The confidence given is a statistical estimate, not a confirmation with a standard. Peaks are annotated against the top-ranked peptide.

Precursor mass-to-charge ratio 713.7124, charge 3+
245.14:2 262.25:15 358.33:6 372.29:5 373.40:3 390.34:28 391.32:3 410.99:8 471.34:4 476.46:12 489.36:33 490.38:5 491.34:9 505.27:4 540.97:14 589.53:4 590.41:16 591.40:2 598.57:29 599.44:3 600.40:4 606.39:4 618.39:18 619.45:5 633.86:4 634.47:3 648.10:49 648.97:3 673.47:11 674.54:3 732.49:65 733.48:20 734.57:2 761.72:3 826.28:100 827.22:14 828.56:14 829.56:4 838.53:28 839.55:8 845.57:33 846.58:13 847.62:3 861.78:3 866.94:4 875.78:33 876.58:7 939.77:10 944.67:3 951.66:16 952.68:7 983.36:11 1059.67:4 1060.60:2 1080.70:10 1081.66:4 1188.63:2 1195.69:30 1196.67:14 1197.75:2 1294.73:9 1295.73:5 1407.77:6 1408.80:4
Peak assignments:
262.25,y_2
390.34,y_3
489.36,y_4
618.39,y_5
732.49,y_6
845.57,y_7
944.67,y_8
1059.67,y_9
1188.63,y_10
491.34,b_2
590.41,b_3
838.53,b_5
951.66,b_6
476.46,b_6++
1080.70,b_7
540.97,b_7++
1195.69,b_8
598.57,b_8++
1294.73,b_9
648.10,b_9++
1407.77,b_10
761.72,b_11++
826.28,b_12++
875.78,b_13++
939.77,b_14++
983.36,b_15++
372.29,y_3-H2O
471.34,y_4-H2O
600.40,y_5-H2O
828.56,y_7-NH3
673.47,b_4-H2O
589.53,b_8-H2O++
391.32,y_3 M+1
490.38,y_4 M+1
591.40,b_3 M+1
619.45,y_5 M+1
674.54,b_4-H2O M+1
733.48,y_6 M+1
829.56,y_7-NH3 M+1
839.55,b_5 M+1
846.58,y_7 M+1
952.68,b_6 M+1
1060.60,y_9 M+1
1081.66,b_7 M+1
1196.67,b_8 M+1
1295.73,b_9 M+1
1408.80,b_10 M+1
Peptide: [iTRAQ8plex]-GEVTFLEDVLNEVQSR
Certainty: almost certain
PTMs: an iTRAQ 8-plex tag on the N-terminus | Theoretical neutral mass: 2138.1162 Da | Explained intensity: 91% | Bonds covered: 13 of 15 | Measured neutral mass: 2138.115 Da

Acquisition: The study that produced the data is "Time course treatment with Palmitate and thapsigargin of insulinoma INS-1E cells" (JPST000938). The sample derives from Rattus rattus. Conditions of this sample: material: INS-1E insulinoma cells; strain: INS-1E. Enzymatic digestion was performed using trypsin. Precursors were fragmented using CID; instrument: LTQ Orbitrap Velos. Fragment m/z values are accurate only to about 0.5.